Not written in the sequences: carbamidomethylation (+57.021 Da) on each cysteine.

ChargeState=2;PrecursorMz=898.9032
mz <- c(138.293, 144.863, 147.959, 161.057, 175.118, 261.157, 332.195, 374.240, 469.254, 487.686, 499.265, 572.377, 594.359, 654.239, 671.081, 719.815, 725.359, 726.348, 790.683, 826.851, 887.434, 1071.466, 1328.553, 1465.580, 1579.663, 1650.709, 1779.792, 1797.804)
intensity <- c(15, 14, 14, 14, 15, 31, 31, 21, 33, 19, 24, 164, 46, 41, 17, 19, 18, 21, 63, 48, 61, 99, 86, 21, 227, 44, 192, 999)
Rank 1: LRDNPECADQEHNAK
Match confidence: 0.99
PTMs: only the fixed ones | Molecular formula: C71H113N25O28S | Theoretical neutral mass: 1795.7908 Da | Bond coverage: 7 of 14 | Protein: Phosphoribosylformylglycinamidine synthase (purL, A0A330GIM3) | Observed mass: 1795.792 Da | Order taken from the database: L1-N4, P5-E6, C7-D9, Q10-E11
Interpreted peaks: [(332.195, "y3"), (469.254, "y4"), (499.265, "b4"), (725.359, "b6"), (726.348, "y6"), (1071.466, "b9"), (1328.553, "b11"), (1579.663, "b13"), (1650.709, "b14")]

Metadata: The sample is from Enterobacter cloacae. Conditions of this sample: strain: ATCC 23355; material: cell lysate; extract: streptavidin enrichment of click-labelled proteins. The digesting enzyme was trypsin. MS/MS acquired on Q Exactive Plus. The peak lists were processed by MaxQuant, which moves fragments of known charge to their 1+ m/z.